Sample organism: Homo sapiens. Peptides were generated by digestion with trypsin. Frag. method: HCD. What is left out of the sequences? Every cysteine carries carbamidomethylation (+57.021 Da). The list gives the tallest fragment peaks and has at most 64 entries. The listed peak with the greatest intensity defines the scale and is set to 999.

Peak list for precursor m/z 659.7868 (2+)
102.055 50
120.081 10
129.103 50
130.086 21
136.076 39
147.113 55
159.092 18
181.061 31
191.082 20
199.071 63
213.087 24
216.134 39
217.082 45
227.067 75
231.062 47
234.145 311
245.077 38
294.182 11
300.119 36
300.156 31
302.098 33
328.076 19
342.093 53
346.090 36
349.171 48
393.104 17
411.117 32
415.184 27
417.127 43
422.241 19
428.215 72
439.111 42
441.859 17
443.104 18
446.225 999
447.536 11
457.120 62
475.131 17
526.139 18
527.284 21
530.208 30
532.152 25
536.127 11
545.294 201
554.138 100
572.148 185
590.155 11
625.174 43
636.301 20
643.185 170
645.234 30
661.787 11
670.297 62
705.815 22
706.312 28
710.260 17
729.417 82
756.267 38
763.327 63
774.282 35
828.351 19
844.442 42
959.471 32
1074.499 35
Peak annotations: 147.11: y1; 234.15: y2; 349.17: y3; 446.23: y4; 545.29: y5; 729.42: y7; 844.44: y8; 959.47: y9; 1074.50: y10; 245.08: b2; 475.13: b4; 590.16: b5; 774.28: b7; 129.10: y1-H2O; 130.09: y1-NH3; 216.13: y2-H2O; 428.22: y4-H2O; 527.28: y5-H2O; 227.07: b2-H2O; 342.09: b3-H2O; 457.12: b4-H2O; 572.15: b5-H2O; 643.19: b6-H2O; 756.27: b7-H2O; 102.06: a1; 217.08: a2; 213.09: int. PD; 231.06: int. DD; 300.12: int. PDS; 300.16: int. DAL; 302.10: int. DDA; 346.09: int. DDD; 415.18: int. DDAL; 417.13: int. DDDA
Match: EDDDDALVPDSK (almost certain)
Precursor error: +1.4 ppm
Protein match: Transport and Golgi organization protein 1 homolog (MIA3, Q5JRA6)
Taxon: Homo sapiens
Precursor neutral mass: 1317.559 Da